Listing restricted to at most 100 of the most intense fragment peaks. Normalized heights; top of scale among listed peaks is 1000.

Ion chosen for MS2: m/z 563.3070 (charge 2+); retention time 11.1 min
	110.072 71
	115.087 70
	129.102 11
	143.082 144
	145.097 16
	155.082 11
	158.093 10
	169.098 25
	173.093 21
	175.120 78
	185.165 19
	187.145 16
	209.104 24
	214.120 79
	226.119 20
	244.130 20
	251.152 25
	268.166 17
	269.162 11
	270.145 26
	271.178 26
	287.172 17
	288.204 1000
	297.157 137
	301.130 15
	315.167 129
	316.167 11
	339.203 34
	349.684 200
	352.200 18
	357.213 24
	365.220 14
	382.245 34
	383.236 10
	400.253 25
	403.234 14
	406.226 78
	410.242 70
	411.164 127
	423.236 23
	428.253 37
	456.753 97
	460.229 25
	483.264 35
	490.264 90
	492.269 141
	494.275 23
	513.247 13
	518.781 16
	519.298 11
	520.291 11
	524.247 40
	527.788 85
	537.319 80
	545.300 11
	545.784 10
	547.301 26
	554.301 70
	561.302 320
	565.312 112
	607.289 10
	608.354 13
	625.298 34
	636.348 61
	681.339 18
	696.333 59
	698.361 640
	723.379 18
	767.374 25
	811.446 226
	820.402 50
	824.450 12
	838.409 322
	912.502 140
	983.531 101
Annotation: immonium H at 110.072; a2 at 115.087; b2 at 143.082; int(AT-28) at 145.097; int(AT-18) at 155.082; y1-17 at 158.093; int(AT) at 173.093; y1 at 175.120; int(HA) at 209.104; b3 at 214.120; int(AAT-18) at 226.119; int(AAT) at 244.130; int(LH) at 251.152; y2-17 at 271.178; a4 at 287.172; y2 at 288.204; b4-18 at 297.157; b4 at 315.167; y6^2+ at 349.684; int(TLH) at 352.200; int(AATL) at 357.213; y3 at 403.234; y7^2+ at 406.226; b5-18 at 410.242; int(HASD) at 411.164; int(ATLH) at 423.236; b5 at 428.253; y8^2+ at 456.753; y9-18^2+ at 483.264; y4 at 490.264; y9^2+ at 492.269; y10-18^2+ at 518.781; y10^2+ at 527.788; a6 at 537.319; b6-18 at 547.301; p-18^2+ at 554.301; y5 at 561.302; b6 at 565.312; a7 at 608.354; b7 at 636.348; y6-17 at 681.339; y6 at 698.361; b8 at 723.379; y7 at 811.446; b9-18 at 820.402; b9 at 838.409; y8 at 912.502; y9 at 983.531
Top hit: AAATLHASDIR (prob. 0.99)
Calculated mass: 1124.5938 Da
Intensity explained: 90%
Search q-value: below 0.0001
Order not fixed by the main ion series: none

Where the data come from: Organisms in this study: Nitratidesulfovibrio vulgaris str. Hildenborough and Methanococcus maripaludis S2. The protease here was trypsin. Instrument: Orbitrap Exploris 480; fragmentation: HCD.